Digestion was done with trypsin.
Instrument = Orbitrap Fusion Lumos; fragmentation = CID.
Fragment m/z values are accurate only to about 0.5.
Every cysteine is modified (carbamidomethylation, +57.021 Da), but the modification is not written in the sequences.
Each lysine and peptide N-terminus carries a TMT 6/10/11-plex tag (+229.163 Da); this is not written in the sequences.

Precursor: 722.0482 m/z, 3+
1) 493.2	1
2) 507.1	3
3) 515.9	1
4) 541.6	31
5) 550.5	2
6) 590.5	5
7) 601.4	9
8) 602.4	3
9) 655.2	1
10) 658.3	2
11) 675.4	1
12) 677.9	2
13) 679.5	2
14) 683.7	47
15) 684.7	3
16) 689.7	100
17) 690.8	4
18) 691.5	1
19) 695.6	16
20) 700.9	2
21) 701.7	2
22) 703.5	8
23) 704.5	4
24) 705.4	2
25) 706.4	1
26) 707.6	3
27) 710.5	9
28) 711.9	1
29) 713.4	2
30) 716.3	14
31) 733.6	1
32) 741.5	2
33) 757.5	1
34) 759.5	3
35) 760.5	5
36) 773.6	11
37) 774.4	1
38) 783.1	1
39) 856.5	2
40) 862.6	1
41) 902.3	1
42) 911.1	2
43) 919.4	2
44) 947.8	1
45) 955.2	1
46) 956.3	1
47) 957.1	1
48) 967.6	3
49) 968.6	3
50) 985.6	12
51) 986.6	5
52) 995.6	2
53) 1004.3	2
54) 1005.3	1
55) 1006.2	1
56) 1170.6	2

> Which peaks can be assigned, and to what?
m/z 601.4: y3+ +PQK
m/z 759.5: y5+ +GT
m/z 985.6: y7+ +PE
m/z 658.3: b4+
m/z 507.1: b7++ +VVR
m/z 703.5: b10++ +S(+79.97)PE
m/z 967.6: y7-H2O+
m/z 695.6: y10-H2O++
m/z 541.6: b8-H3PO4++
m/z 773.6: b12-H2O++
m/z 689.7: prec-H3PO4+++
m/z 716.3: prec-H2O+++
m/z 602.4: y3+ isotope
m/z 986.6: y7+ isotope

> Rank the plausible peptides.
* NWGAVVRS(+79.97)PEGTPQK: very strong, 98%

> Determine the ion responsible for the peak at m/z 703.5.
The peak at m/z 703.5 is b10++: the first 10 residues (NWGAVVRSPE), charge 2+.

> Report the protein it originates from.
Zinc finger C3HC-type protein 1 (ZC3HC1, Q86WB0), residues 17 to 31.

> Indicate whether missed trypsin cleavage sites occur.
1 skipped, after R7.

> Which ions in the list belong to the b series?
b4, b7 and b10.